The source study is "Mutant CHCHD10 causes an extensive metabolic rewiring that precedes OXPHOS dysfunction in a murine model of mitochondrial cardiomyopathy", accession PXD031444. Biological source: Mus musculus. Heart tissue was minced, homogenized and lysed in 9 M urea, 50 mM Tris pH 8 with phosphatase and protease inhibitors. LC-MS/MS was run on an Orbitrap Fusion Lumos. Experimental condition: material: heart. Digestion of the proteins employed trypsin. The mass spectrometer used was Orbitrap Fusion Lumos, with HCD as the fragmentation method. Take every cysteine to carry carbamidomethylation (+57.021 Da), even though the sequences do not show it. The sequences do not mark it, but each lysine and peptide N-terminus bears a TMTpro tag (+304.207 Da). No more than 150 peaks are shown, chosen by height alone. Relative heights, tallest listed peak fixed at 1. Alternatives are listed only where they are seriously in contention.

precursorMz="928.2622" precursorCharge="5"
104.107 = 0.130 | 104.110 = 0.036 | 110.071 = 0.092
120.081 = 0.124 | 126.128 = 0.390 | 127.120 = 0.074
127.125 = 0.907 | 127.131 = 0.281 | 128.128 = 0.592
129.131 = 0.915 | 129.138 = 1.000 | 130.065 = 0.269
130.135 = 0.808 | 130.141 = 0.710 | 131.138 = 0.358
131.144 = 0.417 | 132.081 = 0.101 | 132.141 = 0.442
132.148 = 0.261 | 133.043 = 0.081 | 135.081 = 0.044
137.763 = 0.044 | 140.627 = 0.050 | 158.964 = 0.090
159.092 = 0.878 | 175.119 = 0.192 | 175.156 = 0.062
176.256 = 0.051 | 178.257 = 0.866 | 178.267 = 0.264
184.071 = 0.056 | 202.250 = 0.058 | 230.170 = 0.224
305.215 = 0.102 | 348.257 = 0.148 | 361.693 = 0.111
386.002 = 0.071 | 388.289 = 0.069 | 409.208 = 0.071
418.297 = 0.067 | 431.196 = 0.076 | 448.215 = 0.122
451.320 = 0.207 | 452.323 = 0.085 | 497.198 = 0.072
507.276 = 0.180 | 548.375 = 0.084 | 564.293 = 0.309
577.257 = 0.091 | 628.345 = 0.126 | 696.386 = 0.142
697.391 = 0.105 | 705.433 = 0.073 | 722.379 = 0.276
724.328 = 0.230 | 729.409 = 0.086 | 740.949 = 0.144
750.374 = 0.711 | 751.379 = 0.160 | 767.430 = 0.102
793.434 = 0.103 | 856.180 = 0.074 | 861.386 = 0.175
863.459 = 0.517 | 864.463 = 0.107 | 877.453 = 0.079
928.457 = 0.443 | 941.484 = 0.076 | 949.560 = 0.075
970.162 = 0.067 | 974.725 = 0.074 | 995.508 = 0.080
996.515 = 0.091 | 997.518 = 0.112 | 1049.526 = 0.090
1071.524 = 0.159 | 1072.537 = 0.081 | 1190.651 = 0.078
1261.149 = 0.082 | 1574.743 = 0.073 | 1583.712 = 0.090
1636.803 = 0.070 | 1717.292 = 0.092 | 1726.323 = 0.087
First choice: SDGWLWCGTTTDYDKDKLFGFCPLHFEGSER
Conf.: 0.90
PTMs: only the fixed ones
Molecular formula: C191[13C]21H309N45[15N]6O61S2
Calculated monoisotopic mass: 4636.2613 Da
Precursor mass error: +2.9 ppm
Share of listed intensity explained: 67%
Bond coverage: 11 of 30
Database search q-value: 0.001
Protein match: Macrophage mannose receptor 1 (Mrc1, Q61830)
Species: Mus musculus
Stretches of unproven order: S1-D2, C7-C22, P23-L24, G28-E30
Fragment annotation:
- y1+, 175.119
- y4+, 448.215
- y5+, 577.257
- y6+, 724.328
- y7+, 861.386
- y7++, 431.196
- y9+, 1071.524
- b2+, 507.276
- b3+, 564.293
- b4+, 750.374
- b5+, 863.459
- b6+, 1049.526
- a4+, 722.379
- imm(H), 110.071
- imm(F), 120.081
- imm(C(cam)), 133.043
- imm(W), 159.092
- whole tag, 305.215
- reporter, 126.128
- reporter, 127.120
- reporter, 127.125
- reporter, 127.131
- reporter, 128.128
- reporter, 129.131
- reporter, 129.138
- reporter, 130.135
- reporter, 130.141
- reporter, 131.138
- reporter, 131.144
- reporter, 132.141
- reporter, 132.148
- b4+ isotope, 751.379
- b5+ isotope, 864.463
- y9+ isotope, 1072.537